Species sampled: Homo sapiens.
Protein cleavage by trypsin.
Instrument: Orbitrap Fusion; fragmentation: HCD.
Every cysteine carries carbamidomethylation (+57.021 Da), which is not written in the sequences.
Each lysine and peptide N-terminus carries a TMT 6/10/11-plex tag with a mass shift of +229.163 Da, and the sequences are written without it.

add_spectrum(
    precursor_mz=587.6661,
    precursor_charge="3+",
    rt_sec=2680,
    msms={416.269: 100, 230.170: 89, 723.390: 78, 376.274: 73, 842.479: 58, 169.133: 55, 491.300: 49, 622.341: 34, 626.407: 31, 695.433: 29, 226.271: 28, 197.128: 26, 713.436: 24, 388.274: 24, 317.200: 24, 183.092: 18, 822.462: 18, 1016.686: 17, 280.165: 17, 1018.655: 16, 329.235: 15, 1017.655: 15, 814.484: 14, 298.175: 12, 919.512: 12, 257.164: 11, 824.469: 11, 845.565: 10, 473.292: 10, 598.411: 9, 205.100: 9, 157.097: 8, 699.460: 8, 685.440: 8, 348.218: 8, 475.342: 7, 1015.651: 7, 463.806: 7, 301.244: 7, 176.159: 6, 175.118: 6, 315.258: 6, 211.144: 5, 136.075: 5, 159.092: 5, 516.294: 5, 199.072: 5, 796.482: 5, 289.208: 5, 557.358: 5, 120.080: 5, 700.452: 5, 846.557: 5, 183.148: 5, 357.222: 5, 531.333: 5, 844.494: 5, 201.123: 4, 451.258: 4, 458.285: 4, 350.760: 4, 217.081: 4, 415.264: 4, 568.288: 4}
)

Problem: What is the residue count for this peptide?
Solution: Residue count: 12.

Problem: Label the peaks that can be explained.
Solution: y1+ = 376.274 | y2+ = 491.300 | y3+ = 622.341 | y4+ = 723.390 | y5+ = 822.462 | y6+ = 919.512 | y8++ = 568.288 | b1+ = 317.200 | b2+ = 416.269 | b4+ = 626.407 | b5+ = 713.436 | b6+ = 842.479 | y2-H2O+ = 473.292 | y6-H2O++ = 451.258 | b5-H2O+ = 695.433 | b6-H2O+ = 824.469 | a1+ = 289.208 | a2+ = 388.274 | a4+ = 598.411 | a5+ = 685.440 | a6+ = 814.484 | internal VP-CO = 169.133 | internal PL-CO = 183.148 | internal VP = 197.128 | internal SE-H2O = 199.072 | internal LS = 201.123 | internal PL = 211.144 | internal SE = 217.081 | internal PLS-H2O = 280.165 | internal PLS = 298.175 | cleaved tag = 230.170

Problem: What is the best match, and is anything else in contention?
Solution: SVPLSEPVTMDK (0.99)

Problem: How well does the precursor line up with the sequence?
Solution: theoretical_mz=587.6671; error=-1.8 ppm.